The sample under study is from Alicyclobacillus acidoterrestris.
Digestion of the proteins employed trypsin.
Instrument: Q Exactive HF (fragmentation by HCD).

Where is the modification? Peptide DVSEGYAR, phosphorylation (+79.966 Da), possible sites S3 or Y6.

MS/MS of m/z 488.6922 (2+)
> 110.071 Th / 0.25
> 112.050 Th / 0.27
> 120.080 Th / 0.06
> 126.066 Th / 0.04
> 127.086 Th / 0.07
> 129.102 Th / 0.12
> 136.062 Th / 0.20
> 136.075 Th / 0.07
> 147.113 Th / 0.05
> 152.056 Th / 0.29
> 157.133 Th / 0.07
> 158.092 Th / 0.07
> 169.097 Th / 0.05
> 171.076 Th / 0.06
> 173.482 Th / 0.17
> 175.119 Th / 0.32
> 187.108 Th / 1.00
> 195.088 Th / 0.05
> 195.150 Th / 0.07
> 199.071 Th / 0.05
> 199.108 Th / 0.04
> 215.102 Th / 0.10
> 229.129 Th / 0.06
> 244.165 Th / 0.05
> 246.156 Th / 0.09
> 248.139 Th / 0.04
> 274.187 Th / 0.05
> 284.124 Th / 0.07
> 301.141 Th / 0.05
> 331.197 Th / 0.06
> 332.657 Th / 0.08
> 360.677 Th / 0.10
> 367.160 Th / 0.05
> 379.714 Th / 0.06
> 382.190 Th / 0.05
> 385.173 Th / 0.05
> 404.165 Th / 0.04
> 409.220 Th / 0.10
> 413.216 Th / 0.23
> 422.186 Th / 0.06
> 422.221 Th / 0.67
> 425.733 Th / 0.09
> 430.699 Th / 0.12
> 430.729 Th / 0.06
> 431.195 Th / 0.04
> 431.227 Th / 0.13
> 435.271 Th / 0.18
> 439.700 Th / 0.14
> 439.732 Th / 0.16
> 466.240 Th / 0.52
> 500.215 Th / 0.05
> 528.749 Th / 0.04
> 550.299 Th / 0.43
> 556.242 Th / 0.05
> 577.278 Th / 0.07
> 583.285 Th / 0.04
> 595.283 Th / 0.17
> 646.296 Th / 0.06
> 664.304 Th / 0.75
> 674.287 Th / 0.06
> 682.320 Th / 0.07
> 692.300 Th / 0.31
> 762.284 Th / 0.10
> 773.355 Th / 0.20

Compatible with y3 at 409.220, y4 at 466.240 and y5 at 595.283: S3. Not compatible: Y6. Answer: S3 (DVS(ph)EGYAR).

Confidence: high, 99%
Matched peaks: Imm-Y 136.075, y1-NH3 158.092, y1 175.119, a2 187.108, b2 215.102, y2-NH3 229.129, y2 246.156, b3-H3PO4 284.124, y6-H3PO4^2 332.657, y7-H3PO4^2 382.190, y3 409.220, prec-H3PO4^2 439.700, y4 466.240, y5-H2O 577.278, y5 595.283, y6-H3PO4 664.304, y6 762.284